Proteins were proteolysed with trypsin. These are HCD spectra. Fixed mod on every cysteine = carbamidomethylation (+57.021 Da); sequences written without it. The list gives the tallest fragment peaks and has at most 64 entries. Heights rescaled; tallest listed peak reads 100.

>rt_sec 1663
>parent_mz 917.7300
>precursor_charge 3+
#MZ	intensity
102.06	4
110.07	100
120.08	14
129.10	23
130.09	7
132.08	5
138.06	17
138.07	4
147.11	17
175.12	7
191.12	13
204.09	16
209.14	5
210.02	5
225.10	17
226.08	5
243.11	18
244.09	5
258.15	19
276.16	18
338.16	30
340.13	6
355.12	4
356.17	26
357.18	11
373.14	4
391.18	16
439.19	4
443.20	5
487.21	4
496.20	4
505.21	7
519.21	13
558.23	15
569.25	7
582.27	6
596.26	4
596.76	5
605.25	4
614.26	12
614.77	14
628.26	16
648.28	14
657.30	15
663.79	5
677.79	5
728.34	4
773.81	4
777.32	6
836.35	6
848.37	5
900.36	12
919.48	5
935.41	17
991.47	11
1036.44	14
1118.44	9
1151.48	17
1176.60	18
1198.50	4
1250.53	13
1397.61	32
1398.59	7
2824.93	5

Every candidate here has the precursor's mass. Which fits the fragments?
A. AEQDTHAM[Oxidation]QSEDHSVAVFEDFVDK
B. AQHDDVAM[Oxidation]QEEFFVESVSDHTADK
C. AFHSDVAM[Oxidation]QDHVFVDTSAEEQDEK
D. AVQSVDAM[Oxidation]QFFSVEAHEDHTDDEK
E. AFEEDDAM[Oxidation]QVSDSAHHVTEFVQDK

Answer C: AFHSDVAM[Oxidation]QDHVFVDTSAEEQDEK.

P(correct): 99%
Matched peaks:
147.11 → y1
276.16 → y2
391.18 → y3
648.28 → y5
777.32 → y6
848.37 → y7
935.41 → y8
1036.44 → y9
1151.48 → y10
1250.53 → y11
1397.61 → y12
1198.50 → y21^2
356.17 → b3
443.20 → b4
558.23 → b5
657.30 → b6
728.34 → b7
1118.44 → b10
628.26 → b11^2
677.79 → b12^2
129.10 → y1-H2O
130.09 → y1-NH3
258.15 → y2-H2O
338.16 → b3-H2O
191.12 → a2
225.10 → internal-HS
244.09 → internal-QD
340.13 → internal-HSD
355.12 → internal-EQD-H2O
373.14 → internal-EQD
439.19 → internal-HSDV
102.06 → imm E
110.07 → imm H
120.08 → imm F